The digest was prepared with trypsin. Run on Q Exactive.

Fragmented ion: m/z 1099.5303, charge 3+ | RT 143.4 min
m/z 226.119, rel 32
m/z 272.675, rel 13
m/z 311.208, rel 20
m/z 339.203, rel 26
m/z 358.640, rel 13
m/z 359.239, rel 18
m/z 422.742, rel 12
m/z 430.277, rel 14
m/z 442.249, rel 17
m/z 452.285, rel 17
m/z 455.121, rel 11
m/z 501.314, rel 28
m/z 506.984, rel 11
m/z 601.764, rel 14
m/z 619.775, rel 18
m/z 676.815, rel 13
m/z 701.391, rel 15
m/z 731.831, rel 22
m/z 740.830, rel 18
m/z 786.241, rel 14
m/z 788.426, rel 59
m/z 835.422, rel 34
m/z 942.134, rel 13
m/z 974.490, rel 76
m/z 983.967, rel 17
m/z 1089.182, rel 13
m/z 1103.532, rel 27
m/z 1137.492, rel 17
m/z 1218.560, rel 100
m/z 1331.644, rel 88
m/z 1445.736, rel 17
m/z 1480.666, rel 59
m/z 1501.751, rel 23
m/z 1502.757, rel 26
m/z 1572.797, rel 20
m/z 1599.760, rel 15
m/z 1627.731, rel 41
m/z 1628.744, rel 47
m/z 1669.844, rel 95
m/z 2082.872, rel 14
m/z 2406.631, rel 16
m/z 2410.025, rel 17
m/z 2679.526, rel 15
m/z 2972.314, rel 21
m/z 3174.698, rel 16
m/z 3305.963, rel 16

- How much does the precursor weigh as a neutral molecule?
  (m/z − 1.00728) × 3 = 3295.569 Da.

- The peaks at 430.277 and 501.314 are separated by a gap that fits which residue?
  The match is alanine (A): gap 71.037, residue mass 71.037.

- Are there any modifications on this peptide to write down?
  Yes. Reportable: carbamidomethylation on C8.

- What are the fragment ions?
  [(359.239, "y3"), (430.277, "y4"), (501.314, "y5"), (701.391, "y7"), (788.426, "y8"), (974.490, "y10"), (1103.532, "y11"), (1218.560, "y12"), (1331.644, "y13"), (1501.751, "y15"), (1572.797, "y16"), (1669.844, "y17"), (835.422, "y17^2"), (1137.492, "b9"), (619.775, "b10^2"), (1480.666, "b12"), (1627.731, "b13"), (731.831, "b12-H2O^2"), (226.119, "PAG internal"), (339.203, "PAGL internal"), (452.285, "PAGLI internal"), (1502.757, "y15 M+1"), (1628.744, "b13 M+1")]

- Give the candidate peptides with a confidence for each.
  QFRPPMGC[Carbamidomethyl]YTLEFPAGLIDEGESAEAAALR
Match confidence: 0.99

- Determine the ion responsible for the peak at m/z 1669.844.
  The signal at m/z 1669.844 corresponds to y17, namely the last 17 residues (PAGLIDEGESAEAAALR), charge 1+.

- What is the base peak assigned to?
  At m/z 1218.560: y12, corresponding to the last 12 residues (DEGESAEAAALR), charge 1+.